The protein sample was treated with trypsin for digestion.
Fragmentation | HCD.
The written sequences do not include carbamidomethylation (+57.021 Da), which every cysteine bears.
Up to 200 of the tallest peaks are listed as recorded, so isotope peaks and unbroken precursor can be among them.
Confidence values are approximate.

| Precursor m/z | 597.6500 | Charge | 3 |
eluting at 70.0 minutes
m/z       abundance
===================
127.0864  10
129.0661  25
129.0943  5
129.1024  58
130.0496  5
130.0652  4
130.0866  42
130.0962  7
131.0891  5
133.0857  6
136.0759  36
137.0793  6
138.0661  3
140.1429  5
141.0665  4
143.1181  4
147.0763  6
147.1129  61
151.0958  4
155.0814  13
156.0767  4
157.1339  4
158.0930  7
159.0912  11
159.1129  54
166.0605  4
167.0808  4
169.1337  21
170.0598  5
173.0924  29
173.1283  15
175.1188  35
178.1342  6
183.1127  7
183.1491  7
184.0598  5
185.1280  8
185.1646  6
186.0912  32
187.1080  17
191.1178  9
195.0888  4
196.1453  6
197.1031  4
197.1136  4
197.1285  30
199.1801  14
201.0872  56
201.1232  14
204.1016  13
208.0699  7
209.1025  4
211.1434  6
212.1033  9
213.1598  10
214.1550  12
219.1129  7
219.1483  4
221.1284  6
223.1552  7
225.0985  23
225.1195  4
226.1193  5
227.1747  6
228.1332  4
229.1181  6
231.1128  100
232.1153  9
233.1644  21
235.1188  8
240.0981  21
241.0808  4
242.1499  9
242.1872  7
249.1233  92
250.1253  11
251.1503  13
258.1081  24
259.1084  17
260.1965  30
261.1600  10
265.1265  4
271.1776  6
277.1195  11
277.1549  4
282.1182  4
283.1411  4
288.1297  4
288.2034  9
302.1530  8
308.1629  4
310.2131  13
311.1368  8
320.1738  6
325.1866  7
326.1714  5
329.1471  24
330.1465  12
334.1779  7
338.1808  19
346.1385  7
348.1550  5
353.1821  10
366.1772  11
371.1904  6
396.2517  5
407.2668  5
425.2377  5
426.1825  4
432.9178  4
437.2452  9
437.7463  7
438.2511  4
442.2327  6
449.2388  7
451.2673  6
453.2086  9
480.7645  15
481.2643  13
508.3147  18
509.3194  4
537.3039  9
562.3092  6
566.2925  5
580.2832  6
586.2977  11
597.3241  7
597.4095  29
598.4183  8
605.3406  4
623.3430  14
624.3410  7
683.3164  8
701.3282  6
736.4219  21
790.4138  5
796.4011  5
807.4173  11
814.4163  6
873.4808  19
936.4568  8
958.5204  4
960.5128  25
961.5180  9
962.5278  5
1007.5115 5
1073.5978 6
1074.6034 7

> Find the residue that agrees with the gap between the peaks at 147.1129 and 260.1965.
Spacing 113.0836 -> leucine or isoleucine (L/I), residue mass 113.0841.

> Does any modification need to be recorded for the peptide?
No, none.

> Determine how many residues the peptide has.
Residue count: 15.

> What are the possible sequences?
- EFAEQLLSHLDTFLK (99%)

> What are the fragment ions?
- y(1), 147.1129
- y(2), 260.1965
- y(3), 407.2668
- y(4), 508.3147
- y(5), 623.3430
- y(6), 736.4219
- y(7), 873.4808
- y(7) 2+, 437.2452
- y(8), 960.5128
- y(8) 2+, 480.7645
- y(9), 1073.5978
- y(9) 2+, 537.3039
- b(2), 277.1195
- b(3), 348.1550
- y(1)-H2O, 129.1024
- y(1)-NH3, 130.0866
- y(2)-H2O, 242.1872
- y(5)-H2O, 605.3406
- b(14)-NH3 2+, 814.4163
- a(2), 249.1233
- internal AEQ-H2O, 311.1368
- internal LSH-H2O, 320.1738
- internal AEQ, 329.1471
- internal LSH, 338.1808
- internal EQL-H2O, 353.1821
- internal HLD, 366.1772
- internal EQL, 371.1904
- internal AEQL, 442.2327
- internal LLSH, 451.2673
- internal SHLD, 453.2086
- y(1)-NH3 isotope, 131.0891
- a(2) isotope, 250.1253
- y(7) 2+ isotope, 437.7463
- y(7) 2+ 2nd isotope, 438.2511
- y(8) 2+ isotope, 481.2643
- y(4) isotope, 509.3194
- y(5) isotope, 624.3410
- y(8) isotope, 961.5180
- y(8) 2nd isotope, 962.5278
- y(9) isotope, 1074.6034

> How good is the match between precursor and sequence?
Theory gives m/z 597.6490; the error is then +1.7 ppm.

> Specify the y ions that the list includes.
y1, y2, y3, y4, y5, y6, y7, y8 and y9.